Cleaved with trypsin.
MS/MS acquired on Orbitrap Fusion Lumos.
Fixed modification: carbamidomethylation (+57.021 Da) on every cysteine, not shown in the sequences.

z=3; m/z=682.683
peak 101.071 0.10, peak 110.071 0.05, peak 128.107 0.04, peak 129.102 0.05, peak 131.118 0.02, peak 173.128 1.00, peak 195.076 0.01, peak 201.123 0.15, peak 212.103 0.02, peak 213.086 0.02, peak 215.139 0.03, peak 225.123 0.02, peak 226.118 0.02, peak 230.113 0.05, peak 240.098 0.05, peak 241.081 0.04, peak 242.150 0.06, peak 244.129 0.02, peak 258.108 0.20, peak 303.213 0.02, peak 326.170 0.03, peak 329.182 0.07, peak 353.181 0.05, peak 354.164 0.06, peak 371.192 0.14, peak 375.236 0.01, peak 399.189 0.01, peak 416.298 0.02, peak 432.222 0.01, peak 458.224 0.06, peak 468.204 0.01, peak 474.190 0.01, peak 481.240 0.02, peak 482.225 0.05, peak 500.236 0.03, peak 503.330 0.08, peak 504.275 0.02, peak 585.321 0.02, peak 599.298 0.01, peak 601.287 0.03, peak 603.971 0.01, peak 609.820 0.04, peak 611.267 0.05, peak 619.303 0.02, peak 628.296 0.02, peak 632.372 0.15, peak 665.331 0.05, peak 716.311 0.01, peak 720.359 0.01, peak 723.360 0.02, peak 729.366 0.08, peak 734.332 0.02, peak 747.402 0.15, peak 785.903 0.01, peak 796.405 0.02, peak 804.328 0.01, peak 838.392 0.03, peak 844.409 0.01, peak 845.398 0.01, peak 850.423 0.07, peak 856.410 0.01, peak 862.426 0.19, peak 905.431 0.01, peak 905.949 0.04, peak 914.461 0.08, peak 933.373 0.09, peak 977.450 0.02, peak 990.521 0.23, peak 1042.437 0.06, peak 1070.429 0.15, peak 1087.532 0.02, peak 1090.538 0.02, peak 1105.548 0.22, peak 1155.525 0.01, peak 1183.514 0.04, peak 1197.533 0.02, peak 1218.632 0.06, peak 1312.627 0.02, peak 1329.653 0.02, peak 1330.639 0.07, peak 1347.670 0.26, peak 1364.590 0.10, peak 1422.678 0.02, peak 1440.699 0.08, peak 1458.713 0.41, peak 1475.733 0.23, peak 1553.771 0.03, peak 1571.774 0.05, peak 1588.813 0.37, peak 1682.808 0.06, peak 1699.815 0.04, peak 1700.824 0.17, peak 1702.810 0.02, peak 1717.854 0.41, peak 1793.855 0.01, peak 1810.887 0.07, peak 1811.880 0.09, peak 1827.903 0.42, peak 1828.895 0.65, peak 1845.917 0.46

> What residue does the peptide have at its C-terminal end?
K = lysine.

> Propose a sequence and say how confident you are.
SIQEIQELDKDDESLRK
Assignment confidence: 99%

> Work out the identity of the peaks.
101.071: imm. Q, 129.102: y1-H2O, 173.128: a2, 201.123: b2, 230.113: int(QE-CO), 240.098: int(QE-H2O), 242.150: int(IQ), 244.129: int(DK), 258.108: int(QE), 303.213: y2, 329.182: b3, 353.181: int(IQE-H2O), 371.192: int(IQE), 416.298: y3, 458.224: b4, 500.236: int(EIQE), 503.330: y4, 609.820: y10++, 632.372: y5, 665.331: y11-H2O++, 729.366: y12-H2O++, 747.402: y6, 785.903: y13-H2O++, 844.409: y7-H2O, 845.398: y7-NH3, 850.423: y14-H2O++, 862.426: y7, 914.461: y15-H2O++, 990.521: y8, 1087.532: y9-H2O, 1105.548: y9, 1218.632: y10, 1329.653: y11-H2O, 1330.639: y11-NH3, 1347.670: y11, 1458.713: y12-NH3, 1475.733: y12, 1588.813: y13, 1700.824: y14-NH3, 1717.854: y14, 1827.903: y15-H2O, 1828.895: y15-NH3, 1845.917: y15

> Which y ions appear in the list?
y2, y3, y4, y5, y6, y7, y8, y9, y10, y11, y12, y13, y14 and y15.

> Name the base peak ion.
m/z 173.128 is identified as a2, representing the first 2 residues (SI), charge 1+, minus CO.

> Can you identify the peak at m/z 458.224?
The annotation at m/z 458.224 is b4, which stands for the first 4 residues (SIQE), charge 1+.

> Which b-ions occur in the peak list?
b2, b3 and b4.